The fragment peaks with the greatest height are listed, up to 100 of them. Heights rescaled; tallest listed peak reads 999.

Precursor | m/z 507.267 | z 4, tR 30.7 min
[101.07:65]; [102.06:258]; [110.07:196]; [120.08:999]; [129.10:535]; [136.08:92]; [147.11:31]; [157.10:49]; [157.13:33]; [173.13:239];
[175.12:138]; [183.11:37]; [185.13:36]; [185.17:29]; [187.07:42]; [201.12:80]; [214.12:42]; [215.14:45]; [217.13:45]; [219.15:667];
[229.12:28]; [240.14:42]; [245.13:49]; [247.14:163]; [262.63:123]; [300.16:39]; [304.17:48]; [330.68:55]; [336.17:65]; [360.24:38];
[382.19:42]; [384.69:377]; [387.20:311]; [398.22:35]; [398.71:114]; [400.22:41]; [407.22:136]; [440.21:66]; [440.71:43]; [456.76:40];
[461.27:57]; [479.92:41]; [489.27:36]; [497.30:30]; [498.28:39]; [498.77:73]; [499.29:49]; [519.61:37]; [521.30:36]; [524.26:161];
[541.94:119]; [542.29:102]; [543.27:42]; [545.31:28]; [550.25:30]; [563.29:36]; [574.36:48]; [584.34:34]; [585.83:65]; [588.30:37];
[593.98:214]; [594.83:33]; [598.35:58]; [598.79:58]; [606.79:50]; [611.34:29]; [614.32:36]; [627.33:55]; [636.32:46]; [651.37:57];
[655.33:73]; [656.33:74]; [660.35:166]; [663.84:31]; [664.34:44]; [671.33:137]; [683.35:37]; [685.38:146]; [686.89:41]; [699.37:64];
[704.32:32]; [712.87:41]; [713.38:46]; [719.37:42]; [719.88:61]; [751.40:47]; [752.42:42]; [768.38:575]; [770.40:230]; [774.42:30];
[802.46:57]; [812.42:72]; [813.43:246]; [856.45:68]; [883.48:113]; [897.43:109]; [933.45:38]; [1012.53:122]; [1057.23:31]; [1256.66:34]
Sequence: FVGVGEKLDALEPFHPDR
Confidence in the match: 99%
Other candidates: none
PTMs: none
Molecular formula: C93H140N24O27
Cleavages seen: 12 of 17
Precursor neutral mass: 2025.039 Da
Stretches of unproven order: F1-V2, G5-E6, D9-L11, P16-D17
Marked peaks:
mz,ion
120.08,imm(F)
219.15,a2
768.38,y6
129.10,int. VG-CO
384.69,y6^2
387.20,y3
102.06,imm(E)
593.98,y16^3
110.07,imm(H)
247.14,b2
524.26,y4
175.12,y1
671.33,y5
262.63,y4^2
541.94,y14^3
897.43,y7
201.12,int. LD-CO
655.33,y11^2
812.42,y14^2
440.21,y7-H2O^2
336.17,y5^2
598.79,y10^2
157.10,int. VG
245.13,int. PF
304.17,b3
217.13,int. PF-CO
440.71,y7-NH3^2
719.37,y12^2
187.07,int. GE
214.12,int. GVG
479.92,y12^3
300.16,int. LDA
185.13,int. AL
157.13,int. AL-CO
229.12,int. LD

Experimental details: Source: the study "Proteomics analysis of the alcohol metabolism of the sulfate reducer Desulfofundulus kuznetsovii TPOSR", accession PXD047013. Origin (species): Desulfofundulus sp. TPOSR. Conditions of this sample: strain: TPOSR (DSM 110707); genome: GCF_011393055.1; material: cells; treatment: lactate (20 mM) as electron donor; time: mid-exponential phase. Cleavage enzyme: trypsin. Precursors were fragmented using HCD; instrument: Orbitrap Exploris 480.